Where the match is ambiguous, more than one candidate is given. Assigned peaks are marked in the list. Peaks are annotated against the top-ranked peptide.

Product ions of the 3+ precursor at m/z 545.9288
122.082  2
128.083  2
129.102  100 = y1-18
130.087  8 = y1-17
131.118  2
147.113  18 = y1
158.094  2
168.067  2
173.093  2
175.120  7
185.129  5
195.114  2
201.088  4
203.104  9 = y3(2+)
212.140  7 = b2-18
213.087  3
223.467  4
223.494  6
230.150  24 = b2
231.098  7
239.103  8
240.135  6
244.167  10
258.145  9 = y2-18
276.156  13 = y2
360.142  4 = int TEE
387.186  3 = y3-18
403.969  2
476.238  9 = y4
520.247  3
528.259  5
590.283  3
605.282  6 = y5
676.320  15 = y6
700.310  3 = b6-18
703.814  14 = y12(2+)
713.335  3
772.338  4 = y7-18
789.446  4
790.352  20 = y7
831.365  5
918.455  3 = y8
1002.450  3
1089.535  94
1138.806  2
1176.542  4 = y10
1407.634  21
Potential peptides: {"TKTEEEKNAEAEEK": 0.99}
Modified residues: none
Matched intensity: 55%
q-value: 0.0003
Protein's organism: Saccharomyces cerevisiae
Neutral mass: 1634.765 Da

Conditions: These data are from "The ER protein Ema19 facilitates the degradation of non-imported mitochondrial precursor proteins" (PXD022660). Species listed for the study: Chlamydomonas reinhardtii and Saccharomyces cerevisiae. For digestion, trypsin was used. The mass spectrometer used for acquisition was Q Exactive HF. Note that fragments of known charge are reported as if singly charged.